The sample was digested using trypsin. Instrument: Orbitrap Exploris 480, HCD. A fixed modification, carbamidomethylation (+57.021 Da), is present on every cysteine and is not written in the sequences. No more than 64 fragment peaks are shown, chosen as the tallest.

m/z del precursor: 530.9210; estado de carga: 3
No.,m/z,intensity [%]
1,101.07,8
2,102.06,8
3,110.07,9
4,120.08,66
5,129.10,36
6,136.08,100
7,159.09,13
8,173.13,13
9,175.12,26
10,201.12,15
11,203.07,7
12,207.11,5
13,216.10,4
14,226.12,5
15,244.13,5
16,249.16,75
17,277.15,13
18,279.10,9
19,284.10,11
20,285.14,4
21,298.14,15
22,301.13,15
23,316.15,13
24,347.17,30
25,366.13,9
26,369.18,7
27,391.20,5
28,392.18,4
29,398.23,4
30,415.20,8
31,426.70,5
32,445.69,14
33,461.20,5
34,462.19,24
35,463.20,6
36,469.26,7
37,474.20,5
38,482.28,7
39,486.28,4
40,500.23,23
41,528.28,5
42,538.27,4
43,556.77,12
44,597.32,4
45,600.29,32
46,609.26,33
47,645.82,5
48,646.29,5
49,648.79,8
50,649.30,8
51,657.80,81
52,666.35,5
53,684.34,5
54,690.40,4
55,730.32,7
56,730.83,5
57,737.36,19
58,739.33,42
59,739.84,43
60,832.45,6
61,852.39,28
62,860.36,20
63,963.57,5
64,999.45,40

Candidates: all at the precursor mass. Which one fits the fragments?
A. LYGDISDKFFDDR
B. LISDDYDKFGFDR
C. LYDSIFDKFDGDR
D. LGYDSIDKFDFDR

Result: C, LYDSIFDKFDGDR. Compare the matched b and y ions: 4 for A, 2 for B, 16 for C and 2 for D.

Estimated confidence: very strong
Fragment annotation: [(120.08, "immonium F"), (136.08, "immonium Y"), (173.13, "SI-28 internal"), (175.12, "y1"), (201.12, "SI internal"), (203.07, "DS internal"), (244.13, "DK internal"), (249.16, "a2"), (277.15, "b2"), (279.10, "YD internal"), (298.14, "DSI-18 internal"), (316.15, "DSI internal"), (347.17, "y3"), (366.13, "YDS internal"), (369.18, "y6^2"), (391.20, "FDK internal"), (392.18, "b3"), (426.70, "y7^2"), (461.20, "b4-18"), (462.19, "y4"), (500.23, "y8^2"), (556.77, "y9^2"), (600.29, "y10^2"), (609.26, "y5"), (648.79, "y11-18^2"), (649.30, "y11-17^2"), (657.80, "y11^2"), (730.32, "y12-18^2"), (737.36, "y6"), (739.33, "y12^2"), (739.84, "y12^2+i"), (852.39, "y7"), (999.45, "y8")]